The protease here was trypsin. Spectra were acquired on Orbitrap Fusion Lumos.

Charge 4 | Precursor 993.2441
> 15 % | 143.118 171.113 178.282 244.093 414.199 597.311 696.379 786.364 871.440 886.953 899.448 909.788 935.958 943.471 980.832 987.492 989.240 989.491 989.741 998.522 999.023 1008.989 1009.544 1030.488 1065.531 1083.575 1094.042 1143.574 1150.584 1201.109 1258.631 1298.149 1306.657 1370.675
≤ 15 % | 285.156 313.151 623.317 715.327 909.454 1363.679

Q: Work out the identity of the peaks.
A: 597.311 (y6), 696.379 (y7 +V), 1009.544 (y10 +AEI), 1370.675 (y13 +TEM), 1008.989 (y18^2+), 1065.531 (y19^2+ +L), 1094.042 (y20^2+ +G), 1150.584 (y21^2+ +L), 1201.109 (y22^2+ +T), 1306.657 (y24^2+ +PN), 871.440 (y24^3+), 1363.679 (y25^2+ +N), 909.454 (y25^3+), 980.832 (y27^3+ +LT), 171.113 (b2 +AV), 285.156 (b3 +N), 414.199 (b4 +E), 715.327 (b7 +ETA), 786.364 (b8 +A), 899.448 (b9 +L), 1030.488 (b10 +M), 1143.574 (b11 +L), 1298.149 (y24-NH3^2+), 143.118 (a2), 244.093 (internal NE), 313.151 (internal TNP), 909.788 (y25^3+ iso1)

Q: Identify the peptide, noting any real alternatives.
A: AVNEETAALMLTNPNTLGLFEEQITEMAEIVHQAGGK
Match probability: 99%
Also possible: none

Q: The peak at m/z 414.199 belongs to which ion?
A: The ion b4 accounts for m/z 414.199: the first 4 residues (AVNE), charge 1+.